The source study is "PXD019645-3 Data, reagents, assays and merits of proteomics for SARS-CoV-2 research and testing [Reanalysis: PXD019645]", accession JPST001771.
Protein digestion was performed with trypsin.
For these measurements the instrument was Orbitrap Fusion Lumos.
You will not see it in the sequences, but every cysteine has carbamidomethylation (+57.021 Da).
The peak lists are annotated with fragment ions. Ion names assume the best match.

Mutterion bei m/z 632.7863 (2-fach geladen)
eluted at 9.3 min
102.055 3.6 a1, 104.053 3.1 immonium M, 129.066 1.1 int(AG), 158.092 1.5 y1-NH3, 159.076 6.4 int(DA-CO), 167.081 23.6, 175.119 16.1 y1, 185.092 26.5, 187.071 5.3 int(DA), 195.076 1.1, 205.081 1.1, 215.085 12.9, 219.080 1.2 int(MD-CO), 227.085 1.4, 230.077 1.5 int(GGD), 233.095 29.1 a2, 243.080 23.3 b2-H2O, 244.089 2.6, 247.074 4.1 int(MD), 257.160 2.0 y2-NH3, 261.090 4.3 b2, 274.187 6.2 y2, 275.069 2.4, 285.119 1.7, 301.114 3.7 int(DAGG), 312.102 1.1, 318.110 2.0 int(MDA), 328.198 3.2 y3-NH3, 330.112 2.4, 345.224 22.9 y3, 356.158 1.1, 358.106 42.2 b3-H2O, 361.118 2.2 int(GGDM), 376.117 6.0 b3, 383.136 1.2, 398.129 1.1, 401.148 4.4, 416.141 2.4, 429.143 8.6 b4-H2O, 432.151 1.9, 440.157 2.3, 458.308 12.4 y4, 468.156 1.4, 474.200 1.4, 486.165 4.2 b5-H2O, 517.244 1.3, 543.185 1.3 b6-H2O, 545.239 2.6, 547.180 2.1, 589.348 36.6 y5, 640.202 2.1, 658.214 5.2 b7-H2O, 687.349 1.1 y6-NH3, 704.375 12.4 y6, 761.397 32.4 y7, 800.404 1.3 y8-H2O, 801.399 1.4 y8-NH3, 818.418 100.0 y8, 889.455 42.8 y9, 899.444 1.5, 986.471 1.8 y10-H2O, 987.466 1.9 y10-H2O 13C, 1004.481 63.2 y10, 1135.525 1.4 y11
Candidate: EMDAGGDMIAVR, probability 99%
Precursor error: -0.6 ppm
Bond coverage: 11 of 11
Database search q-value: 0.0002
Observed mass: 1263.558 Da